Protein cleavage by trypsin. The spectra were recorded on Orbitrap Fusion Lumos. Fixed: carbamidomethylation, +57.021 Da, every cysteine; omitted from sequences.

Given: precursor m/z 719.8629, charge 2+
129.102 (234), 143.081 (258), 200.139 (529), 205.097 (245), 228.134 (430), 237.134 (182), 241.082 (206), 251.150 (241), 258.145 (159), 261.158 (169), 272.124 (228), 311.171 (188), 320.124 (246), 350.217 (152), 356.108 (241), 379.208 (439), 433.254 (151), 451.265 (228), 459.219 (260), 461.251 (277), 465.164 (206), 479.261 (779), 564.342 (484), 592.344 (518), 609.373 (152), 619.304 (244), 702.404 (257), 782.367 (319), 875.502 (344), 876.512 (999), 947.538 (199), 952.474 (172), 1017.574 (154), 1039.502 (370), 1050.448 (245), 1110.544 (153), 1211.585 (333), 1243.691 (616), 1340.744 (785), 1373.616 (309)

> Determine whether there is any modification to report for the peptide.
No reportable modification.

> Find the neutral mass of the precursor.
The m/z less the proton mass (1.00728), all multiplied by 2, is 1437.711 Da.

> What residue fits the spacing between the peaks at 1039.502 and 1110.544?
Here the gap is 71.042, a match for alanine (A) with its residue mass of 71.037.

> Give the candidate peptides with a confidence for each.
NLTASGIYTQNEK, probability 0.99

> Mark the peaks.
200.139,a2
228.134,b2
1039.502,y9
1211.585,y11
782.367,y6
619.304,y5
129.102,y1-18
311.171,b3-18
952.474,y8
258.145,y2-18
1110.544,y10

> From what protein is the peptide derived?
Cytosol aminopeptidase (g.22071, A0A1B6F9Z0, Cuerna arida), residues 421 to 433 (other genes whose proteins hold it: 1).

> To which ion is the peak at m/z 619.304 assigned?
At m/z 619.304 the ion is y5, which denotes the last 5 residues (TQNEK), charge 1+.

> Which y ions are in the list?
y5, y6, y8, y9, y10 and y11.